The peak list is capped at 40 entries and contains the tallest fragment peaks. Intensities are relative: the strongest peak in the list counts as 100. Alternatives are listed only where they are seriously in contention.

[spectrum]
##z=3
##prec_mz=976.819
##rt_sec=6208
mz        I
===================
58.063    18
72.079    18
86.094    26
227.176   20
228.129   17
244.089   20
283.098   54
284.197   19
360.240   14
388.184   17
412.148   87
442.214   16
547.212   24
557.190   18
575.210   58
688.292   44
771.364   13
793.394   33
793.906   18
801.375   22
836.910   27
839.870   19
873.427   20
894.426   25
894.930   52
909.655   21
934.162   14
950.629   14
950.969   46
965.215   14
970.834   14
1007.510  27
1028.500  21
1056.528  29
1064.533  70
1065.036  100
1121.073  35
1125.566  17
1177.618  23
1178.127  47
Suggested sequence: [Gln->pyro-Glu]-QGNEYLINLIDSPGHVDFSSEVTAALR [very likely]
Theoretical neutral mass: 2927.4301 Da
Matched intensity: 69%
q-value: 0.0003
Source protein: Elongation factor 2 (L484_016271, W9R0F3)
Peak annotations:
| m/z | ion |
|---|---|
| 793.394 | y(15)^2 |
| 836.910 | y(16)^2 |
| 894.426 | y(17)^2 |
| 950.969 | y(18)^2 |
| 1007.510 | y(19)^2 |
| 1064.533 | y(20)^2 |
| 1121.073 | y(21)^2 |
| 1177.618 | y(22)^2 |
| 412.148 | b(4) |
| 575.210 | b(5) |
| 688.292 | b(6) |
| 801.375 | b(7) |
| 1028.500 | b(9) |
| 557.190 | b(5)-18 |
| 547.212 | a(5) |
| 227.176 | int LI |
| 72.079 | imm(V) |
| 86.094 | imm(L/I) |
| 894.930 | y(17)^2 iso1 |
| 1065.036 | y(20)^2 iso1 |
| 1178.127 | y(22)^2 iso1 |

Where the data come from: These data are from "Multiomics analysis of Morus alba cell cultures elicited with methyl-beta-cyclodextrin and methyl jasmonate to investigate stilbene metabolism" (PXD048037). Species: Morus alba. Recorded for this sample: material: suspension culture cells; extract: total protein, phenol extraction, tryptic digest. Proteins were digested with trypsin. Tandem mass spectra were obtained on 6550 iFunnel Q-TOF LC/MS by means of CID fragmentation.